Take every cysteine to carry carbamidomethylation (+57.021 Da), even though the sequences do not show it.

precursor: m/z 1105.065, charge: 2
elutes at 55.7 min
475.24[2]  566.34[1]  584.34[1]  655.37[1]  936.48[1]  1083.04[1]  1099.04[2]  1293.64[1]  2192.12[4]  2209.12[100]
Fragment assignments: 475.24 -> y3 +YHR | 1293.64 -> y11 | 584.34 -> b6 | 655.37 -> b7 +A | 566.34 -> b6-H2O | 2209.12 -> p
Suggested sequence: ATVAQIATCPITGEAHLYHR (prob. 60%)
Measured neutral mass: 2208.115 Da

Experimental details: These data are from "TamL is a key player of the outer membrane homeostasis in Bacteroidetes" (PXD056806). Taxon: Flavobacterium johnsoniae. Conditions of this sample: medium: CYE medium. Peptides were produced with trypsin as the protease. The instrument was timsTOF Pro.